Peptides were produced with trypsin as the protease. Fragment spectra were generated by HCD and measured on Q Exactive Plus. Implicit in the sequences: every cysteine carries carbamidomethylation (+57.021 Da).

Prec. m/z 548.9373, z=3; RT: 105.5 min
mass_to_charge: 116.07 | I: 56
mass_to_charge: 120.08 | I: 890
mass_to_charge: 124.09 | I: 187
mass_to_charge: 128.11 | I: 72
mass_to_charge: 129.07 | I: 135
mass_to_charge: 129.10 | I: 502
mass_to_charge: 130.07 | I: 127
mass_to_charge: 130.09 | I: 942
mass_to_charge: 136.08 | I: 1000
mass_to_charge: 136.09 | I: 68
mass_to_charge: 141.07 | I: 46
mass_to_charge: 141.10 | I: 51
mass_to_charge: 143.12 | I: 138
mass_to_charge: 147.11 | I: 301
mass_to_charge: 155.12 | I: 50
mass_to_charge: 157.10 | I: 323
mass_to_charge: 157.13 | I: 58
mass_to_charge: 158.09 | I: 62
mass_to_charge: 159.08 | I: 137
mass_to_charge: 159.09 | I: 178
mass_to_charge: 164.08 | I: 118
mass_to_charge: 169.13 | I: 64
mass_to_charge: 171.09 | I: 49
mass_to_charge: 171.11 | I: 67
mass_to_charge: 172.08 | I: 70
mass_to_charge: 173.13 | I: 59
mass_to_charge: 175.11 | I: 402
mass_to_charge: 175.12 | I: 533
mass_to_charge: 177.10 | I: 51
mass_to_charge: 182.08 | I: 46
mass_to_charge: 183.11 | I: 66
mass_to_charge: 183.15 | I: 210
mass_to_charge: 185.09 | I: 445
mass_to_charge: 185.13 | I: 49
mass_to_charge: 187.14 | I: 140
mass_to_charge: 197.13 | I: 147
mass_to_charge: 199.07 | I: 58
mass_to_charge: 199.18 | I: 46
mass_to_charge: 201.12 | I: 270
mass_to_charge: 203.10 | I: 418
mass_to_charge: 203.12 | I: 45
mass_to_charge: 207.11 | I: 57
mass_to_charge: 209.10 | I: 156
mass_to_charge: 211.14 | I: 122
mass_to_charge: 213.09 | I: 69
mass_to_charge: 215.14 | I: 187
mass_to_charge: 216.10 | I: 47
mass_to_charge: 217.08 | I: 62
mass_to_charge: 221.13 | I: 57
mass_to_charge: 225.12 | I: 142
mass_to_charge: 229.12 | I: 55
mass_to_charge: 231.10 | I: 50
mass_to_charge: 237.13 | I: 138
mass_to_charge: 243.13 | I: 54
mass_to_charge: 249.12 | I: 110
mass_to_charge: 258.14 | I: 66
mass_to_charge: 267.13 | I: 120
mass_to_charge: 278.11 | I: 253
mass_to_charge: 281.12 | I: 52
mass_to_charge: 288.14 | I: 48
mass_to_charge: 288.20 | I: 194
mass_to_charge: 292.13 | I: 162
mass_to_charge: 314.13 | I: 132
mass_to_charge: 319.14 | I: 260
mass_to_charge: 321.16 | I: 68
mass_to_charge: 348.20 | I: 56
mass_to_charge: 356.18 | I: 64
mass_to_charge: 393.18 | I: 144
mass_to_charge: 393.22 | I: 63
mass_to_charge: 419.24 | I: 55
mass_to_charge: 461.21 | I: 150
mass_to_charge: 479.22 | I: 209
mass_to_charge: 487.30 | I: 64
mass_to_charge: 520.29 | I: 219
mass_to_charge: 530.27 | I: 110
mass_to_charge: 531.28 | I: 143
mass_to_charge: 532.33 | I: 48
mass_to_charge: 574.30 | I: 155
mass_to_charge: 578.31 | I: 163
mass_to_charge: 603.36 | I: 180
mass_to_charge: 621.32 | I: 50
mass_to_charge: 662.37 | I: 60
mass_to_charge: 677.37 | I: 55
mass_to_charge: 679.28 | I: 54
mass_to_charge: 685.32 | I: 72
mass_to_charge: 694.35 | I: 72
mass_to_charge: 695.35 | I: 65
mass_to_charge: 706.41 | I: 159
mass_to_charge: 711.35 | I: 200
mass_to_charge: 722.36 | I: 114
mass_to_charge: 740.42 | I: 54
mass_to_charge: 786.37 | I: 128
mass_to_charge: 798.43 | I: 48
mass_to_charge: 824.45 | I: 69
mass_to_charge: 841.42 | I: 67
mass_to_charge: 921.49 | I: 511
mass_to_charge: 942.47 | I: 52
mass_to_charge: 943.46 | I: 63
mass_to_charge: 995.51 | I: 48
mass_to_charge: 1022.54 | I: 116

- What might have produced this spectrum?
  1. TTESGFTPLHIAAHY	99%

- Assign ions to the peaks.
  imm(F) 120.08, imm(Y) 136.08, a2 175.11, y1 182.08, b2-H2O 185.09, b2 203.10, int(SGF) 292.13, b3-H2O 314.13, y2 319.14, int(PLH) 348.20, y6^2 356.18, int(SGFT) 393.18, int(HIAA) 393.22, y4 461.21, int(PLHIA) 532.33, y5 574.30, int(PLHIAA) 603.36, y6 711.35, y7 824.45, y8 921.49, y9 1022.54